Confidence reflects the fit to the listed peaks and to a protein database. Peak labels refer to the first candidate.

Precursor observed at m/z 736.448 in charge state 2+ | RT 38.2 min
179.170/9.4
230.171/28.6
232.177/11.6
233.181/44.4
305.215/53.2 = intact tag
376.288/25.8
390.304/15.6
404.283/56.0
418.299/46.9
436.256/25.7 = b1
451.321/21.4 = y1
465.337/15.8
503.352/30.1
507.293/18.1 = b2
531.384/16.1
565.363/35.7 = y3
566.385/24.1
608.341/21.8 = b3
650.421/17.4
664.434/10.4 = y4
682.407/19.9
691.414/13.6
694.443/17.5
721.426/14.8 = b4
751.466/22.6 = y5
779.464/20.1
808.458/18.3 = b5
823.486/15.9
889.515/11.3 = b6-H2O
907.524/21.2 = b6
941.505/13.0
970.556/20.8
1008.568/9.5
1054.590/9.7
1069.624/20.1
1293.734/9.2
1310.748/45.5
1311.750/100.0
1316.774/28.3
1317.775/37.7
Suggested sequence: [+304.2071]-MATLSVGGK[+304.2071] (0.99)
Mods: a TMTpro tag on the N-terminus and a TMTpro tag on K9 | Elemental formula: C52[13C]14H116N12[15N]4O18S | Calculated mass: 1470.8725 Da | Bonds covered: 7 of 8 | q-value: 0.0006

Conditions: The sample analysed here came from Homo sapiens. Cells heated 3 min at 8 temperatures (41–63 °C), freeze-thaw lysis, soluble fraction digested with Lys-C/trypsin, TMTpro 16-plex labeled (two cell lines per set), HiRIEF fractionation (pI 3-10), nanoLC C18 on Q Exactive HF, DDA top5 HCD. The sample: material: cells; health: childhood B cell precursor acute lymphoblastic leukemia; extract: soluble protein after heat treatment; fraction: 56. The digestion used trypsin. Spectra were recorded on Q Exactive HF using HCD fragmentation.